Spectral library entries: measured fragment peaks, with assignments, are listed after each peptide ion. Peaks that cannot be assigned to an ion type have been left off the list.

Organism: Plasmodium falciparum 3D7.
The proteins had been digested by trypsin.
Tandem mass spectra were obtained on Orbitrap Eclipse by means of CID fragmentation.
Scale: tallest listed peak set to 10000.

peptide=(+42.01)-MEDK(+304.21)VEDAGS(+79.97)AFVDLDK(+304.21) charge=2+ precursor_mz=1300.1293
451.320 3745 <y1>
566.347 966 <y2>
679.432 3352 <y3>
776.450 533 <y4-H2O>
794.459 2094 <y4>
850.431 1575 <b4>
893.526 1075 <y5>
949.499 1829 <b5>
1040.595 1310 <y6>
1042.580 3645 <y14-H3PO4++>
1078.543 2556 <b6>
1091.572 1492 <y14++>
1100.094 992 <y15-H3PO4++>
1111.633 1741 <y7>
1164.617 563 <y16-H3PO4++>
1180.654 823 <y8-H3PO4>
1193.569 10000 <b7>
1237.676 1302 <y9-H3PO4>
1264.608 1611 <b8>
1278.634 402 <y8>
1308.712 4285 <y10-H3PO4>
1321.629 733 <b9>
1390.649 1533 <b10-H3PO4>
1406.690 2294 <y10>
1423.741 1293 <y11-H3PO4>
1461.685 1257 <b11-H3PO4>
1552.780 1158 <y12-H3PO4>
1608.753 996 <b12-H3PO4>
1651.845 523 <y13-H3PO4>
1706.731 469 <b12>
1707.815 1328 <b13-H3PO4>
1805.803 1048 <b13>
1822.850 2201 <b14-H3PO4>
1920.821 1429 <b14>
1935.932 714 <b15-H3PO4>
Confidence: 99%

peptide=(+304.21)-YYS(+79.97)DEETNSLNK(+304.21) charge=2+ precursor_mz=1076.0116
451.320 3713 <y1>
468.278 4202 <b1>
565.363 4163 <y2>
631.342 2472 <b2>
678.448 1588 <y3>
700.364 3154 <b3-H3PO4>
765.480 2844 <y4>
815.391 10000 <b4-H3PO4>
879.523 2195 <y5>
913.367 2559 <b4>
944.434 2035 <b5-H3PO4>
980.571 4241 <y6>
1073.477 1367 <b6-H3PO4>
1109.614 2330 <y7>
1171.454 1335 <b6>
1220.646 2722 <y8-H2O>
1238.656 7954 <y8>
1288.567 1923 <b8-H3PO4>
1353.682 3010 <y9>
1375.599 1246 <b9-H3PO4>
1422.706 2394 <y10-H3PO4>
1488.681 1813 <b10-H3PO4>
1585.762 5137 <y11-H3PO4>
1602.725 2739 <b11-H3PO4>
1700.703 1385 <b11>
Confidence: 99%

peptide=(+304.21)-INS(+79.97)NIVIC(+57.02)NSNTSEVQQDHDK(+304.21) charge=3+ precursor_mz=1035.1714
418.299 3705 <b1>
451.321 7969 <y1>
566.348 5078 <y2>
587.313 3251 <y7++>
601.364 3036 <b3-H3PO4>
703.408 6193 <y3>
745.874 2555 <y10++>
818.434 5665 <y4>
828.491 4182 <b5-H3PO4>
926.467 4683 <b5>
927.560 10000 <b6-H3PO4>
946.490 2968 <y5>
983.448 4053 <y14++>
1040.643 4707 <b7-H3PO4>
1057.529 3991 <y6-NH3>
1074.553 3750 <y6>
1089.525 3075 <y16++>
1138.620 7344 <b7>
1173.618 3500 <y7>
1389.690 3345 <y9>
Confidence: 99%